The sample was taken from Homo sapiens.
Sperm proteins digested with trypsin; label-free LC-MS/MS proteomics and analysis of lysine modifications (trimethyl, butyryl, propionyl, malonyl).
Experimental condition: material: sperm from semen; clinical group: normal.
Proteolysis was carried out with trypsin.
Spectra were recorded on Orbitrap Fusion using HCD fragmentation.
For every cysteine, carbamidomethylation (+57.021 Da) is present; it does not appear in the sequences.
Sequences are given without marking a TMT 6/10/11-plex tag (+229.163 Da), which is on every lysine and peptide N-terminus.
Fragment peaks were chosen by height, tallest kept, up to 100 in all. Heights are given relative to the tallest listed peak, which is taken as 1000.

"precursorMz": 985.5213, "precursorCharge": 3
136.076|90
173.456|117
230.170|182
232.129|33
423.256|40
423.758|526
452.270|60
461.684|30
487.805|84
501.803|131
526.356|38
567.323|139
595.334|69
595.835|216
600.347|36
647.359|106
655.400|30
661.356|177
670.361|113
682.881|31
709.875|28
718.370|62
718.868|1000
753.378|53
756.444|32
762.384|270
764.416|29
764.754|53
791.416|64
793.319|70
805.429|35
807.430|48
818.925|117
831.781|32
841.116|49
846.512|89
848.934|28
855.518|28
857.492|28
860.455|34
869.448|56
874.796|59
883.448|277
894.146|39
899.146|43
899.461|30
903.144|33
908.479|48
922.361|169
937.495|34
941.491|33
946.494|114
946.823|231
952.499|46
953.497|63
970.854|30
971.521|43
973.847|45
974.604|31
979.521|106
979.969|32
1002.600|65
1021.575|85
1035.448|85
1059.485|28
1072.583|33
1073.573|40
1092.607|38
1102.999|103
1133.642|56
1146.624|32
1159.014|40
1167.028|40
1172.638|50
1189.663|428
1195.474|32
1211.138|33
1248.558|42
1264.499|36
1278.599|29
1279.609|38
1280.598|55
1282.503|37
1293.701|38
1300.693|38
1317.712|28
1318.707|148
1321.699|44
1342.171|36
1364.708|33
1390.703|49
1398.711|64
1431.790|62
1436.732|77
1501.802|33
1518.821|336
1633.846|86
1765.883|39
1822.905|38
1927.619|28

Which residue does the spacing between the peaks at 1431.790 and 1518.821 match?
A difference of 87.031 is observed; it matches serine (S), residue mass 87.032.

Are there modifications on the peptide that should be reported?
Yes, specifically deamidation on N10.

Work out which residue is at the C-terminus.
V, that is, valine.

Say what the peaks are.
230.170 is whole tag | 232.129 is y2 | 423.758 is b4++ | 452.270 is b5++ | 501.803 is b6++ | 526.356 is int PAK | 567.323 is b7++ | 595.334 is y9++ | 595.835 is b8++ | 655.400 is int EPAK | 661.356 is b9++ | 718.868 is b10++ | 753.378 is b11-H2O++ | 756.444 is int PAKET | 762.384 is b11++ | 818.925 is b12++ | 846.512 is b4 | 857.492 is int PAKETT | 883.448 is b13++ | 974.604 is a6 | 979.521 is prec-H2O+++ | 1002.600 is b6 | 1021.575 is y7 | 1092.607 is y8 | 1133.642 is b7 | 1189.663 is y9 | 1293.701 is a9 | 1300.693 is y10-H2O | 1318.707 is y10 | 1321.699 is b9 | 1431.790 is y11 | 1436.732 is b10 | 1501.802 is y12-NH3 | 1518.821 is y12 | 1633.846 is y13 | 1765.883 is b13

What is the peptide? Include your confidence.
SGKDGVMGMN[Deamidated]SIEPAKETTTNV (prob. 99%)

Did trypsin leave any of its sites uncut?
After K3 and K16; 2 in total.